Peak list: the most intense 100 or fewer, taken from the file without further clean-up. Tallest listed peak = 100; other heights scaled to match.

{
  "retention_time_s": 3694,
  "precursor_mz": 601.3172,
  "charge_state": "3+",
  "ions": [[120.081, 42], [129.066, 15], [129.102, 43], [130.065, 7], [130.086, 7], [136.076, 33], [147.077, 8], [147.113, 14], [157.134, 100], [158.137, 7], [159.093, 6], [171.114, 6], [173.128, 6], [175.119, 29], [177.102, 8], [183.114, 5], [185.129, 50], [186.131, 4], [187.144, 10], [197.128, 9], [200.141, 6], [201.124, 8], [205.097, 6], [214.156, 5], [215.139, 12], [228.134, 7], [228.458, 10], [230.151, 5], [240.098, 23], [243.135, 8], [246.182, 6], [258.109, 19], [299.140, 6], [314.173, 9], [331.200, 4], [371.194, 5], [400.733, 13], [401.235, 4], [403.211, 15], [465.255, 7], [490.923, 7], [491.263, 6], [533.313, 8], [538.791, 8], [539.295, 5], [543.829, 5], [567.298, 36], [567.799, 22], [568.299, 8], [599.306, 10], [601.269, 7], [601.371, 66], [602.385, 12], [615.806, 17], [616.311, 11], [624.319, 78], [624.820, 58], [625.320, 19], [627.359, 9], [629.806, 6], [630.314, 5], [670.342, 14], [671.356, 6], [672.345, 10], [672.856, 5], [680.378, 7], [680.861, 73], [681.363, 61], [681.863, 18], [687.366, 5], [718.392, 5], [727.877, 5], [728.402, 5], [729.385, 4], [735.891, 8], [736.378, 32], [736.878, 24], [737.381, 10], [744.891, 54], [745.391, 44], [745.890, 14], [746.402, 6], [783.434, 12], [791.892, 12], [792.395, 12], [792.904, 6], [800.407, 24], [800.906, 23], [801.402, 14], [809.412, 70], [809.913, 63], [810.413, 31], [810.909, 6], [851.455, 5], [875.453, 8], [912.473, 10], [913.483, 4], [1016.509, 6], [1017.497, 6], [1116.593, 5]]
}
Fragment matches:
175.119	y1
403.211	y3
687.366	y6
400.733	y7^2
465.255	y8^2
538.791	y9^2
567.298	y10^2
624.319	y11^2
680.861	y12^2
744.891	y13^2
809.412	y14^2
185.129	b2
314.173	b3
599.306	y5-NH3
670.342	y6-NH3
783.434	y7-NH3
912.473	y8-NH3
615.806	y11-NH3^2
672.345	y12-NH3^2
735.891	y13-H2O^2
736.378	y13-NH3^2
800.407	y14-H2O^2
157.134	a2
129.066	int(AG)
177.102	int(GF-CO)
200.141	int(LN-CO)
205.097	int(GF)
215.139	int(LE-CO)
228.134	int(LN)
240.098	int(EQ-H2O)
243.135	int(LE)
258.109	int(EQ)
371.194	int(LEQ)
120.081	Imm-F
158.137	a2 M+1
186.131	b2 M+1
401.235	y7^2 M+1
539.295	y9^2 M+1
567.799	y10^2 M+1
568.299	y10^2 M+2
616.311	y11-NH3^2 M+1
624.820	y11^2 M+1
625.320	y11^2 M+2
681.363	y12^2 M+1
681.863	y12^2 M+2
736.878	y13-NH3^2 M+1
737.381	y13-NH3^2 M+2
745.391	y13^2 M+1
745.890	y13^2 M+2
800.906	y14-H2O^2 M+1
801.402	y14-H2O^2 M+2
809.913	y14^2 M+1
810.413	y14^2 M+2
810.909	y14^2 M+3
913.483	y8-NH3 M+1
Call: ALEQLNGFELAGRPMR
Conf.: 0.99
PTMs: none
Error: -0.4 ppm
Share of listed intensity explained: 75%
Backbone bonds with an ion: 11 of 15
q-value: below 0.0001
From protein: Probable RNA-binding protein 23 (RBM23, Q86U06)
Protein's organism: Homo sapiens
Residues the ladder does not order: A1-L2, A11-R13, P14-M15

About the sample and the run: Taxonomy: Homo sapiens. Sample details: strain: HEK-293T; material: nuclear extract; extract: mNeonGreen-Trap immunoprecipitation. The peptides come from proteins digested with trypsin. Fragmentation was carried out by HCD, with Orbitrap Exploris 480 as the instrument.